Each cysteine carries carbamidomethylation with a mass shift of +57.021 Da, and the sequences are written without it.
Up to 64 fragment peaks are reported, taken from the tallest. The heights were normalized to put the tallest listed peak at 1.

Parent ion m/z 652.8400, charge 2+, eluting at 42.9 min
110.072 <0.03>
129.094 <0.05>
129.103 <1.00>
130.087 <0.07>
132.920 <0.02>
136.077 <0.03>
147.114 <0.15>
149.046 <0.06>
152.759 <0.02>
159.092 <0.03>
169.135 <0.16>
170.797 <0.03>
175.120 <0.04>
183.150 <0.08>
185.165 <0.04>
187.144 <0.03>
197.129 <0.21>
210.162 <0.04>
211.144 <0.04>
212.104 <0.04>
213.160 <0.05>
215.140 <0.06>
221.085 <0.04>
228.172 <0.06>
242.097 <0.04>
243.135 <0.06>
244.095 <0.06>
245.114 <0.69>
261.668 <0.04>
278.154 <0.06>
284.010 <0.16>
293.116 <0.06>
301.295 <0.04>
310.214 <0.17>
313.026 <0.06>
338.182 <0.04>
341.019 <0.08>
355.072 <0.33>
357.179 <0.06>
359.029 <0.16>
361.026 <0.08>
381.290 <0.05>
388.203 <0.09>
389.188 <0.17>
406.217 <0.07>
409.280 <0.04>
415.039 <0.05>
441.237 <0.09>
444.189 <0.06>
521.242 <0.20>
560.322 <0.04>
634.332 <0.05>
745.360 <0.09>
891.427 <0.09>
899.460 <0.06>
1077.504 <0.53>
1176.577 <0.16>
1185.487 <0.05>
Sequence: KVWEQIDQMK
Match confidence: 99%
Calculated monoisotopic mass: 1303.6595 Da | Matched intensity: 49% | Cleavages seen: 8 of 9 | Observed mass: 1303.665 Da
Fragment annotation: 129.103 [y1-18] | 130.087 [y1-17] | 147.114 [y1] | 159.092 [imm(W)] | 210.162 [b2-18] | 211.144 [b2-17] | 228.172 [b2] | 278.154 [y2] | 357.179 [internal-QID] | 388.203 [y3-18] | 389.188 [y3-17] | 406.217 [y3] | 441.237 [b7-18(2+)] | 444.189 [internal-WEQ] | 521.242 [y4] | 634.332 [y5] | 745.360 [y6-17] | 891.427 [y7] | 899.460 [b7] | 1077.504 [y8] | 1176.577 [y9]

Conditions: Origin (species): Homo sapiens. Method used for fragmentation: HCD.